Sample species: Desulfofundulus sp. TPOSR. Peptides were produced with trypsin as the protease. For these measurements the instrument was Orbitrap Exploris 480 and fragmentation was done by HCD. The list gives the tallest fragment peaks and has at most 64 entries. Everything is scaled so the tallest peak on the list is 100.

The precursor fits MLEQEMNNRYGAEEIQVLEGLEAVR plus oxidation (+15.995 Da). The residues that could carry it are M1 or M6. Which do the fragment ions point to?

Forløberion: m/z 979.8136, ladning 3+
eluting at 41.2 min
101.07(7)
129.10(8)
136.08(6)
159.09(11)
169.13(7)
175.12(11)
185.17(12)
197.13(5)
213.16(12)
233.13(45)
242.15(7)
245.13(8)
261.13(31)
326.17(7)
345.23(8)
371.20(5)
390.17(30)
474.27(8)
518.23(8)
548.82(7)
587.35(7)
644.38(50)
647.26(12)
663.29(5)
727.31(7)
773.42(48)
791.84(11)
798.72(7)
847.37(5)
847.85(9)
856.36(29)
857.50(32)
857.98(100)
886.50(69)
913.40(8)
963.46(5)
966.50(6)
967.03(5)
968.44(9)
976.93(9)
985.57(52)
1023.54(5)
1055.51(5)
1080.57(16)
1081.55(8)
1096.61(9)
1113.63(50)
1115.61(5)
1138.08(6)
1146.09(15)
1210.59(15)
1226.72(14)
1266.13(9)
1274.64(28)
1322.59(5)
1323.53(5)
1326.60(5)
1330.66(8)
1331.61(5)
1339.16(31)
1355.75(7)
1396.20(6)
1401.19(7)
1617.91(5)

What is seen for b2 at 261.13, b3 at 390.17 and y23++ at 1339.16 fits M1 and does not fit M6. The modification is located at M1, i.e. M[Oxidation]LEQEMNNRYGAEEIQVLEGLEAVR.

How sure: firm, 99%
Ion assignments:
886.50: y8
985.57: y9
1113.63: y10
644.38: y6
773.42: y7
233.13: a2
261.13: b2
1339.16: y23++
390.17: b3
856.36: b14++
1274.64: y22++
1080.57: y19++
1146.09: y20++
1210.59: y21++
1226.72: y11
185.17: internal VL-CO
213.16: internal VL
647.26: b5
175.12: y1
791.84: b13++
976.93: b16++
1266.13: y22-NH3++
1096.61: y10-NH3
847.85: b14-NH3++
474.27: y4
1330.66: y23-NH3++
345.23: y3
518.23: b4
242.15: internal IQ
548.82: y10-NH3++
587.35: y5
326.17: b3-CH4SO
101.07: immonium Q
727.31: b12++
1355.75: y12
136.08: immonium Y
371.20: internal LEQ
197.13: b2-CH4SO
1023.54: y18++
847.37: b14-H2O++
663.29: b10++